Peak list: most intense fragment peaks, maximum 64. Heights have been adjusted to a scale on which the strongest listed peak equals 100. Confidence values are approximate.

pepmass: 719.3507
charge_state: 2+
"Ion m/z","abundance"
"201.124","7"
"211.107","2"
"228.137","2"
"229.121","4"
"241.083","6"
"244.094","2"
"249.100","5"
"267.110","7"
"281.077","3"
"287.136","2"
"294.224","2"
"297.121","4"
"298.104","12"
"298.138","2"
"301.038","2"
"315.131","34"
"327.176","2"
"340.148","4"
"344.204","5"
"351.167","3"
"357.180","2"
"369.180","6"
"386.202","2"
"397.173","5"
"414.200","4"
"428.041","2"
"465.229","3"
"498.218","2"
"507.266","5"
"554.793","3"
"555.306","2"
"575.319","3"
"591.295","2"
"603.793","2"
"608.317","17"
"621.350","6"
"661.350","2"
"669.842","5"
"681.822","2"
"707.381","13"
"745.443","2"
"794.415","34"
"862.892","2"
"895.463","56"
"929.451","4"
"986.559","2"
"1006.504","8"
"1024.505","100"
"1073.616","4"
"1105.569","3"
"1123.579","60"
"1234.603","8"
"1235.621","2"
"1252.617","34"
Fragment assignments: 344.204 (y2); 507.266 (y3); 608.317 (y4); 707.381 (y5); 794.415 (y6); 895.463 (y7); 1024.505 (y8); 1123.579 (y9); 1252.617 (y10); 315.131 (b3); 414.200 (b4); 327.176 (y2-NH3); 1006.504 (y8-H2O); 1105.569 (y9-H2O); 1234.603 (y10-H2O); 297.121 (b3-H2O); 298.104 (b3-NH3); 397.173 (b4-NH3); 287.136 (a3); 386.202 (a4); 201.124 (VT internal); 211.107 (EV-H2O internal); 229.121 (EV internal); 357.180 (QEV internal)
Top hit: GQEVETSVTYYR[Label:13C(6)] (99%)
Calculated mass: 1436.6879 Da; Mass error: -0.7 ppm; Matched intensity: 82%; Backbone bonds with an ion: 9 of 11; Protein match: Cytochrome b5 type B (CYB5B, O43169); Taxon: Homo sapiens; Neutral mass: 1436.687 Da

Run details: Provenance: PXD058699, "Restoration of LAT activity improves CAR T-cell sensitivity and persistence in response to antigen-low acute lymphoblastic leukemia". The biological material was derived from Homo sapiens. Proteins were digested with trypsin. MS instrument: Q Exactive HF-X. Fragment peaks have been charge-reduced to 1+ wherever their charge could be determined.